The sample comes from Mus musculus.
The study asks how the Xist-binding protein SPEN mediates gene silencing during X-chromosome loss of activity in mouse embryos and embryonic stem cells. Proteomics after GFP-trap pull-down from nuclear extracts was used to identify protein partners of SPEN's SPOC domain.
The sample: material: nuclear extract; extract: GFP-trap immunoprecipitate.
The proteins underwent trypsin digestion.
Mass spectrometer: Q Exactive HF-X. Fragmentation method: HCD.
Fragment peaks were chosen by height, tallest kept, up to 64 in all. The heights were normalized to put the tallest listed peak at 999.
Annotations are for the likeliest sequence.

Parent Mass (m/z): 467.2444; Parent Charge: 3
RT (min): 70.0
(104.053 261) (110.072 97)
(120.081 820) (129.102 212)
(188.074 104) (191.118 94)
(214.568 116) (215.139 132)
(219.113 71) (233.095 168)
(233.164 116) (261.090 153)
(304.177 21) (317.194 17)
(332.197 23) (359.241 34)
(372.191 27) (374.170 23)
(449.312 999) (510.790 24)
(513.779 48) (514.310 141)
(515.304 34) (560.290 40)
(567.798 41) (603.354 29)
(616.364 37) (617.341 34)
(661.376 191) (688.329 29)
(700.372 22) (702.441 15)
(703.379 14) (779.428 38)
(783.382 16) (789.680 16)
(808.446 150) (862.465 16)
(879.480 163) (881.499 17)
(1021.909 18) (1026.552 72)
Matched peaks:
514.31 y4
661.38 y5 +F
808.45 y6 +F
879.48 y7 +A
1026.55 y8 +F
513.78 y8++
261.09 b2 +ME
374.17 b3 +I
129.10 y1-H2O
862.47 y7-NH3
233.10 a2
191.12 internal-FA-CO
219.11 internal-FA
332.20 internal-IFA
104.05 immonium M
120.08 immonium F
Proposed sequence: MEIFAFFNRPK
Confidence: firm
Other possibilities: nothing close
Modified residues: none; Molecular formula: C67H98N16O15S; Precursor mass error: -0.3 ppm; Explained intensity: 56%; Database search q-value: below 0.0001; Source protein: Raftlin (Rftn1, Q6A0D4); Residues: 279-289; Neutral mass: 1398.711 Da; Stretches of unproven order: M1-E2, N8-K11